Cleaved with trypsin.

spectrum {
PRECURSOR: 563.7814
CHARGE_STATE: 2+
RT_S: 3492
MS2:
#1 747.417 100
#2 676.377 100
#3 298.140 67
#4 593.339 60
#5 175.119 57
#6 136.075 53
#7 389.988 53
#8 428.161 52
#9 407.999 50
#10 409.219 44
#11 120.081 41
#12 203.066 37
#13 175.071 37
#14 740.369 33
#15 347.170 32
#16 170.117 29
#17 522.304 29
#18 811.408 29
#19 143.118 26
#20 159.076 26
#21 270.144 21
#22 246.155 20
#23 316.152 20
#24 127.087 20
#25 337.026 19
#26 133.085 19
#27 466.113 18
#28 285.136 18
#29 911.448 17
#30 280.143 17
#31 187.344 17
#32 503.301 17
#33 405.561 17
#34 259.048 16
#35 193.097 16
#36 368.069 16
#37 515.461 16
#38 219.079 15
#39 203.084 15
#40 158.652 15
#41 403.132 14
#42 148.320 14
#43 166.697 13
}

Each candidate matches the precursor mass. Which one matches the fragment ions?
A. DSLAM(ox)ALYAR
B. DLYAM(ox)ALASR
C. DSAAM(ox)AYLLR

Candidate A.

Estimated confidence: 0.99
Assignments: y7-CH4SO = 747.417 | y6-CH4SO = 676.377 | b3-H2O = 298.140 | y5 = 593.339 | y1 = 175.119 | Y immonium = 136.075 | y3 = 409.219 | b2 = 203.066 | a2 = 175.071 | y6 = 740.369 | y4 = 522.304 | y7 = 811.408 | y2 = 246.155 | b3 = 316.152